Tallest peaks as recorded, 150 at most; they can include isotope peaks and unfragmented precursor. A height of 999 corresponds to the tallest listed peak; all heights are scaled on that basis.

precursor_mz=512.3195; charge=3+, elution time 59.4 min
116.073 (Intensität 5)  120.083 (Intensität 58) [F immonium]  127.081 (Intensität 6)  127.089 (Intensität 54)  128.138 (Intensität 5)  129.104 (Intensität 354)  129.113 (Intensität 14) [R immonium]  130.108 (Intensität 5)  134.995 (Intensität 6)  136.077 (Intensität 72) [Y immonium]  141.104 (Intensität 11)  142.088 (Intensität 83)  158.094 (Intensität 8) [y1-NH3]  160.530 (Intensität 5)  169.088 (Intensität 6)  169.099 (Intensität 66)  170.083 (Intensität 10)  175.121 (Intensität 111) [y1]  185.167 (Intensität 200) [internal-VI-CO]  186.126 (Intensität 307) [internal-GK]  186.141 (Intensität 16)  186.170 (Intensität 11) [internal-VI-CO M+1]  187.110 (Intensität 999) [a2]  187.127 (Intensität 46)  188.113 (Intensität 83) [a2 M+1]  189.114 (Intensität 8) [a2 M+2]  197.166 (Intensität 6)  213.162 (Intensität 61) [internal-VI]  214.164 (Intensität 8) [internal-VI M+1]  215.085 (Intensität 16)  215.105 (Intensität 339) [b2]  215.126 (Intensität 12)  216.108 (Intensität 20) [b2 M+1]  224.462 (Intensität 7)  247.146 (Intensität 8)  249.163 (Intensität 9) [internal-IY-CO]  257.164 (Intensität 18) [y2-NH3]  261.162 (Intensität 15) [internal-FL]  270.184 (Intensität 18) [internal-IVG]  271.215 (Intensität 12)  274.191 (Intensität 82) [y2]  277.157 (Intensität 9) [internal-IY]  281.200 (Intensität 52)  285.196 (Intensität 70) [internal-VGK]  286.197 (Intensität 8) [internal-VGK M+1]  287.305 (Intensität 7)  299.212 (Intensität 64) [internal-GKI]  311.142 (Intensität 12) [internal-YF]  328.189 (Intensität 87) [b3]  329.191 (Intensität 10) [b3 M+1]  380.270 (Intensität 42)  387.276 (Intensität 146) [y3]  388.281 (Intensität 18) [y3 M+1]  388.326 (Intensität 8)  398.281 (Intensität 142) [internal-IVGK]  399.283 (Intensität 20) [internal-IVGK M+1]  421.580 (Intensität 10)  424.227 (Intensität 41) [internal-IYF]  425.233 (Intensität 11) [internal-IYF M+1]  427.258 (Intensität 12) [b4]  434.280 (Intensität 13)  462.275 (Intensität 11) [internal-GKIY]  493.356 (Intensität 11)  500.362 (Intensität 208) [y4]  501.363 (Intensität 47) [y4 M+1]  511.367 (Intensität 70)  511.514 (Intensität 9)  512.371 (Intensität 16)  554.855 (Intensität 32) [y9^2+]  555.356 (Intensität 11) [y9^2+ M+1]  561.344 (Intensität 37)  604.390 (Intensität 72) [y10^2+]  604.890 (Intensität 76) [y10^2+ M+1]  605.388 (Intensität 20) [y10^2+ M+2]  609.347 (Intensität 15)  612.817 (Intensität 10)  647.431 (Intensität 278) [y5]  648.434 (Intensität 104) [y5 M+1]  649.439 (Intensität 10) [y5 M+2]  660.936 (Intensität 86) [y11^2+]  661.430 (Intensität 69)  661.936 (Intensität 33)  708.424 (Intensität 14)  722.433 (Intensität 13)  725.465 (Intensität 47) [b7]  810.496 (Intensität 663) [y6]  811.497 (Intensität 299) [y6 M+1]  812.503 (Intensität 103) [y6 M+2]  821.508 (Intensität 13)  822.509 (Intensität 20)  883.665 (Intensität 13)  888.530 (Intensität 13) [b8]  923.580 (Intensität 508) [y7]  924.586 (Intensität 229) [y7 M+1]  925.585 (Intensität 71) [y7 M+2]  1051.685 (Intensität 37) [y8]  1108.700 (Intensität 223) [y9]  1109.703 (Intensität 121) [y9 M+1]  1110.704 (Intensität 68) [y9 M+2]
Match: DVIVGKIYFLLVR
Confidence: near certain
Modifications: none
Molecular formula: C75H123N17O17
Theoretical neutral mass: 1533.9283 Da
Precursor error: +5.5 ppm
Explained intensity: 84%
Bonds covered: 11 of 12
Observed mass: 1533.937 Da

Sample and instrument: The sample was sourced from Homo sapiens. The proteins had been digested by trypsin. Dissociation method: HCD.